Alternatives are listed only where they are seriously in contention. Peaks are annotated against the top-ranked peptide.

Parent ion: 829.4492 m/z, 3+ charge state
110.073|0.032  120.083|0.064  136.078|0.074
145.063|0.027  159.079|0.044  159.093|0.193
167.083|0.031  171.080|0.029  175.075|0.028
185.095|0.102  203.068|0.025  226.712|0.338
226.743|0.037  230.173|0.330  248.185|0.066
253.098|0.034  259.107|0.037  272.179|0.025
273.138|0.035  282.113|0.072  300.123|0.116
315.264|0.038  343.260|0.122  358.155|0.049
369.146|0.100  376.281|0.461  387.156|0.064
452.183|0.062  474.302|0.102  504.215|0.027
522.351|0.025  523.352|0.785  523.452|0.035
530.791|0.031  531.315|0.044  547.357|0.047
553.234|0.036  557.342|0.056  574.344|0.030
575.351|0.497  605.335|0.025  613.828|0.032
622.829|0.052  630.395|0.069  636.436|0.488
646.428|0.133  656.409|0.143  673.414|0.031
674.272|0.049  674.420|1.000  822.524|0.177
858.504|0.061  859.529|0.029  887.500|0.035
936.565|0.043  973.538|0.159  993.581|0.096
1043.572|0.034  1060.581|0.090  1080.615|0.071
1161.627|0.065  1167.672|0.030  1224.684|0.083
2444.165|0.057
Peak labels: 120.083 (immonium F), 145.063 (int(GS)), 159.079 (int(TG)), 159.093 (immonium W), 167.083 (int(PS-H2O)), 175.075 (int(SS)), 185.095 (int(PS)), 203.068 (int(SD)), 230.173 (whole tag), 259.107 (int(SGN)), 282.113 (int(PSD-H2O)), 300.123 (int(PSD)), 315.264 (a1), 343.260 (b1), 358.155 (int(GNW)), 376.281 (y1), 387.156 (int(PSDS)), 474.302 (b2), 523.352 (y2), 547.357 (a3), 557.342 (b3-H2O), 575.351 (b3), 636.436 (y3), 646.428 (a4), 656.409 (b4-H2O), 674.420 (b4), 822.524 (y4), 858.504 (b6), 936.565 (y5), 973.538 (b7), 993.581 (y6), 1060.581 (b8), 1080.615 (y7), 1161.627 (b9), 1167.672 (y8), 1224.684 (y9)
Match: [TMT6plex]-LMTVPSDSTTGSSGNWLFK[TMT6plex] [very high]
Mods: a TMT 6/10/11-plex tag on the N-terminus and a TMT 6/10/11-plex tag on K19 | Formula: C105[13C]8H178N24[15N]2O34S | Calculated mass: 2485.2929 Da | Error: +13.2 ppm | Bonds covered: 17 of 18 | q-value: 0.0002 | Protein match: 26S proteasome non-ATPase regulatory subunit 2 homolog A (RPN1A, Q9SIV2) | Residues: 388-406 | Protein's organism: Arabidopsis thaliana

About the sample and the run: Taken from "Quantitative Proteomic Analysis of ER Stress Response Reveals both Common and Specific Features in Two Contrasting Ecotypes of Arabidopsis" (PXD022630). The sample is from Arabidopsis thaliana. Whole 9-day-old seedlings treated 12 h with 5 µg/mL tunicamycin or untreated; urea lysis, TCA precipitation, trypsin digestion, TMT labelling, high-pH reverse-phase fractionation, nanoLC-MS/MS on Q Exactive Plus. The sample: material: whole seedlings. Peptides were generated by digestion with trypsin. Fragmented using HCD.